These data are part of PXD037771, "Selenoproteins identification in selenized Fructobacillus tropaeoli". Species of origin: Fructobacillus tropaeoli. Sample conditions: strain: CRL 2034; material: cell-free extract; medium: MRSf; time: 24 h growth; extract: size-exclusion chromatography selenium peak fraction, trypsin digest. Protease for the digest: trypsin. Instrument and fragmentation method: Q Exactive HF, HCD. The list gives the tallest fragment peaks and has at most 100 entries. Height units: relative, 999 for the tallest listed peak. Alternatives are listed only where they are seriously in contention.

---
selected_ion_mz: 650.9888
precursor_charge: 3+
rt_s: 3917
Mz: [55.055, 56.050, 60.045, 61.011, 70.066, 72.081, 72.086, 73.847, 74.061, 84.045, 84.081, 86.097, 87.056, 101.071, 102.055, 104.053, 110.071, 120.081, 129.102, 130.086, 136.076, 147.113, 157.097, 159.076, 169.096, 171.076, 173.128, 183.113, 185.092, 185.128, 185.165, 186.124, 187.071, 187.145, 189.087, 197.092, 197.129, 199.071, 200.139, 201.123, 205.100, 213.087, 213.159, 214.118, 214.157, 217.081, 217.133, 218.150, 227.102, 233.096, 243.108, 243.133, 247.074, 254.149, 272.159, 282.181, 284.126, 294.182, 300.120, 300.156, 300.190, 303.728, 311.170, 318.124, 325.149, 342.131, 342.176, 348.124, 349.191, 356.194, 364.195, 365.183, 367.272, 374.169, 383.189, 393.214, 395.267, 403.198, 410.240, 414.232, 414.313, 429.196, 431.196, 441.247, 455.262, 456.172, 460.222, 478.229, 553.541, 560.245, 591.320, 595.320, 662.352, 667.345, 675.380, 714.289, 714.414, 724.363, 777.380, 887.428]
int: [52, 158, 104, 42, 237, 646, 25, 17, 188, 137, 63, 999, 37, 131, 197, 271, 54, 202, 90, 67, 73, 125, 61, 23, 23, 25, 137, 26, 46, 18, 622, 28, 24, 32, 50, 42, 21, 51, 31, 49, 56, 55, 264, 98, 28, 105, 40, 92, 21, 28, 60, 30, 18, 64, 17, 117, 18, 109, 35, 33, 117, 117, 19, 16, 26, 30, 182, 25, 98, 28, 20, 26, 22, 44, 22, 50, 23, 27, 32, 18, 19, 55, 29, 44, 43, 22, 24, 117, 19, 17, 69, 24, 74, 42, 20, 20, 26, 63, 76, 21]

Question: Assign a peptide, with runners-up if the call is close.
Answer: VNQIGTLSETMDAIEMAK
Confidence: near certain, 99%

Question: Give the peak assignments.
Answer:
- immonium S, 60.05
- immonium V, 72.08
- y1++, 74.06
- immonium E-H2O, 84.05
- immonium K-NH3, 84.08
- immonium L/I, 86.10
- immonium N, 87.06
- immonium Q, 101.07
- immonium E, 102.06
- immonium M, 104.05
- y1-H2O, 129.10
- y1-NH3, 130.09
- y1, 147.11
- int. GT, 159.08
- int. AI, 185.13
- a2, 186.12
- int. DA, 187.07
- int. SE-CO, 189.09
- b2-NH3, 197.09
- int. SE-H2O, 199.07
- y2-H2O, 200.14
- y2-NH3, 201.12
- int. TM-CO, 205.10
- b2, 214.12
- int. SE, 217.08
- y2, 218.15
- int. TM, 233.10
- int. NQ, 243.11
- int. IE, 243.13
- int. MD, 247.07
- int. IGT-H2O, 254.15
- int. IGT, 272.16
- int. DAI, 300.16
- b3-NH3, 325.15
- b3, 342.18
- int. TMD, 348.12
- y3, 349.19
- int. NQI, 356.19
- int. DAIE, 429.20
- int. MDAI, 431.20
- b4, 455.26
- y4-H2O, 460.22
- y4, 478.23
- y5, 591.32
- b6-H2O, 595.32
- y6, 662.35
- y7, 777.38

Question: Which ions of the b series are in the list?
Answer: b2, b3 and b4.

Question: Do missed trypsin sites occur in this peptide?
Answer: No site was missed.